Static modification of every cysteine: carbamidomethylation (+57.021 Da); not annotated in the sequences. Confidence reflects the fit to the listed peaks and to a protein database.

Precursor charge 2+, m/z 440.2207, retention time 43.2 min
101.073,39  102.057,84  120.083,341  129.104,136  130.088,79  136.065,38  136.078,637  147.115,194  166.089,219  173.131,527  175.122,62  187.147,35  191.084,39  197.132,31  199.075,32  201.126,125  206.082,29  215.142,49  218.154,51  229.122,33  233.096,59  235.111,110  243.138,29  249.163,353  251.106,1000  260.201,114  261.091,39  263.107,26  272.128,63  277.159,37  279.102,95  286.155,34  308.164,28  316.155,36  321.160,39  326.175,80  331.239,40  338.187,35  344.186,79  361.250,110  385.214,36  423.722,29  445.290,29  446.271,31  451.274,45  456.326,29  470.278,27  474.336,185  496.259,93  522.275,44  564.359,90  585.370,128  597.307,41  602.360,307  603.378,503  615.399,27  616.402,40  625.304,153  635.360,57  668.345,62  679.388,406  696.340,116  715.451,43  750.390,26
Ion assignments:
  166.09 y(1) +F
  522.28 y(4) +REA
  635.36 y(5) +L
  750.39 y(6) +D
  496.26 b(4)-H2O
  625.30 b(5)-H2O
  696.34 b(6)-H2O
  102.06 a(1)
  120.08 immonium F
First choice: EDLREAF
ID confidence: low, 60%

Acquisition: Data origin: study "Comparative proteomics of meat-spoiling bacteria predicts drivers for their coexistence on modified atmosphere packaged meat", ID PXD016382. Sample details: material: bacterial cells; medium: meat simulation medium; time: exponential growth phase. The peptides come from proteins digested with trypsin. Instrument: Q Exactive HF-X (fragmentation by HCD).